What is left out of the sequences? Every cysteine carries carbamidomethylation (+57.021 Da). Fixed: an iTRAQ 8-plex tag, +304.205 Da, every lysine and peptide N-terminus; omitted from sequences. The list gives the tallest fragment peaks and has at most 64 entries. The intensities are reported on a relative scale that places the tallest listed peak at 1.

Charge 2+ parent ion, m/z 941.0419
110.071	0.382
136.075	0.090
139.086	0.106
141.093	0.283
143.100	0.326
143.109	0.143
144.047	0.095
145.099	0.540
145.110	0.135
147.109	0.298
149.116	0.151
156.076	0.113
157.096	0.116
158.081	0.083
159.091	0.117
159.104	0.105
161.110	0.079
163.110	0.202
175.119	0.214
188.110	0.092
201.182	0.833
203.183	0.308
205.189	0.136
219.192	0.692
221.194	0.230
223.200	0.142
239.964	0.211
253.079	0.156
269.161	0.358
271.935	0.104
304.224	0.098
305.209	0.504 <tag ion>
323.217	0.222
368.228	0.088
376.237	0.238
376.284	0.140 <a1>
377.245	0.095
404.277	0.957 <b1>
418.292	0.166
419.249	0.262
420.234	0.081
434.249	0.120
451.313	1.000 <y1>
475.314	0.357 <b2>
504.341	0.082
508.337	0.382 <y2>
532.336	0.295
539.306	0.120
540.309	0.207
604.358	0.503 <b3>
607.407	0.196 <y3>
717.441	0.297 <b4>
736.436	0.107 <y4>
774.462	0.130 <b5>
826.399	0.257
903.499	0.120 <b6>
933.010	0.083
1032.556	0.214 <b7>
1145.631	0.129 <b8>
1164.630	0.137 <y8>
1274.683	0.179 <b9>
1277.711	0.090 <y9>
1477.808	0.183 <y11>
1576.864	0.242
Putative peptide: VAELGEELEVGK
Estimated confidence: 0.99
Not ruled out: none found
PTMs: only the fixed ones; Formula: C69[13C]14H141N19[15N]2O27; Calculated mass: 1880.0716 Da; Precursor mass error: -1.3 ppm; Share of listed intensity explained: 37%; Cleavages seen: 11 of 11; Protein match: Aminopeptidase (C7M84_014558, A0A423ST31); Position in protein: 182-193; Taxon: Penaeus vannamei

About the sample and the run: The material is from Penaeus vannamei. Sample details: material: hepatopancreas; treatment: white spot syndrome virus infection; time: 12 h post infection. Protease: trypsin. The peptides were measured on Q Exactive HF.